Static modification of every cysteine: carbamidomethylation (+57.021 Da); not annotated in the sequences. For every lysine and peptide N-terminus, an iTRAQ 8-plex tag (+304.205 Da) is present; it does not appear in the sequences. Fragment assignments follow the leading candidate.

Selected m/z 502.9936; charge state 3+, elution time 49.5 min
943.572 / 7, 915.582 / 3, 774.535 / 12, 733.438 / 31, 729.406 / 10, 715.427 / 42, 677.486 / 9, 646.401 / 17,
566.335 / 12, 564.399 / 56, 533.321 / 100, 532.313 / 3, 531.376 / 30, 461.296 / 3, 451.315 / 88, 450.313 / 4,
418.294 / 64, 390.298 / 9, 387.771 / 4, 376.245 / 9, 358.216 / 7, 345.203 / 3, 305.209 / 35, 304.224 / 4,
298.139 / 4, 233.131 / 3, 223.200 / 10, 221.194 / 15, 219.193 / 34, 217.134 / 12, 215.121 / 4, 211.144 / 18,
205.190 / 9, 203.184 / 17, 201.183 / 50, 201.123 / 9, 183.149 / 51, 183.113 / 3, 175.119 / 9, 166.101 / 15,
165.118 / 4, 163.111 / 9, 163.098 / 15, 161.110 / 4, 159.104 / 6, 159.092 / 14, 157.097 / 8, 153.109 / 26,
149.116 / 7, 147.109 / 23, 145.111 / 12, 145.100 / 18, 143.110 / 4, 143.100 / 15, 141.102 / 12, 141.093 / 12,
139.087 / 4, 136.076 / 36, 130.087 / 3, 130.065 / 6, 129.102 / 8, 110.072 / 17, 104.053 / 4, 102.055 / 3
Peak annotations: 183.11 (internal IS-H2O), 183.15 (internal PI-CO), 201.12 (internal IS), 211.14 (internal PI), 305.21 (tag ion), 387.77 (y4 2+), 390.30 (a1), 418.29 (b1), 451.32 (y1), 533.32 (b2), 564.40 (y2), 646.40 (b3), 677.49 (y3), 715.43 (b4-H2O), 733.44 (b4), 774.54 (y4), 915.58 (a6), 943.57 (b6)
Likeliest peptide: LDISPILK (prob. 99%)
Formula: C56[13C]14H123N15[15N]2O18
Theoretical neutral mass: 1505.9642 Da
Mass error: -3.5 ppm
Share of listed intensity explained: 51%
Bonds covered: 7 of 7
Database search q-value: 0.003
Measured neutral mass: 1505.959 Da

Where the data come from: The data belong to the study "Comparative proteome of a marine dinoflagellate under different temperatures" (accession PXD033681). The sample was obtained from Prorocentrum donghaiense. Experimental condition: material: cells; medium: K medium in filtered seawater (30 psu); itraq mix: 19, 22, 25 and 28 °C, two biological replicates each. Digest: trypsin. Measured on Q Exactive (HCD).